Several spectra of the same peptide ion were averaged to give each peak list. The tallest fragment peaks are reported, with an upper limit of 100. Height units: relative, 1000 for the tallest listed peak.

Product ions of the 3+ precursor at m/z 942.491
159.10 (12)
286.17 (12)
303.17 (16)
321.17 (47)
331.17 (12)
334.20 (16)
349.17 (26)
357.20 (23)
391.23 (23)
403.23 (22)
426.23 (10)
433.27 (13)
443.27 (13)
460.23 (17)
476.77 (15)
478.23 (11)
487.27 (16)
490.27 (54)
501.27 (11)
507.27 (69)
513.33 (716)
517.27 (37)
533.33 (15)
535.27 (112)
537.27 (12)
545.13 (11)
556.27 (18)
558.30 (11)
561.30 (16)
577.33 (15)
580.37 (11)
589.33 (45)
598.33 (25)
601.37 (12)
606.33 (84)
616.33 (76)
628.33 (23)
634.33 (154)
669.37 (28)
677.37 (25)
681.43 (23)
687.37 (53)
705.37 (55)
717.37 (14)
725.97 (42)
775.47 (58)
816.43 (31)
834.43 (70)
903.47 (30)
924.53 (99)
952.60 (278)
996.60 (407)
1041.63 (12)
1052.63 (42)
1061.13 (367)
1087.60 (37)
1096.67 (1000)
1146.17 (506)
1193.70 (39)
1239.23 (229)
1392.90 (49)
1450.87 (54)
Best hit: GSGFWVAESGGQIVGTVGALPVKDPPSGR, probability 90%
Modified residues: none
Chemical formula: C126H197N35O39
Calculated mass: 2824.4508 Da
Bonds covered: 12 of 28
Protein match: N-acetyltransferase 8 (Nat8, Q9QXT3)
Protein's organism: Rattus norvegicus
Residues the ladder does not order: G1-F4, S9-G10, G11-I13, G15-V17, G18-L20, P21-K23, P25-R29
Assignments:
* 159.10 = imm W
* 321.17 = a4
* 349.17 = b4
* 507.27 = a5
* 513.33 = y5
* 517.27 = b5-18
* 535.27 = b5
* 606.33 = a6
* 616.33 = b6-18
* 628.33 = y6
* 634.33 = b6
* 677.37 = a7
* 687.37 = b7-18
* 705.37 = b7
* 725.97 = y15^2
* 775.47 = y16^2
* 816.43 = b8-18
* 834.43 = b8
* 903.47 = b9-18
* 924.53 = y19^2
* 952.60 = y9
* 996.60 = y21^2
* 1061.13 = y22^2
* 1087.60 = y23-18^2
* 1096.67 = y23^2
* 1146.17 = y24^2
* 1193.70 = y12
* 1239.23 = y25^2
* 1450.87 = y15

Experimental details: The sample was prepared from Rattus norvegicus. Frag. method: CID. MS2 resolution: low (0.5 m/z tolerance).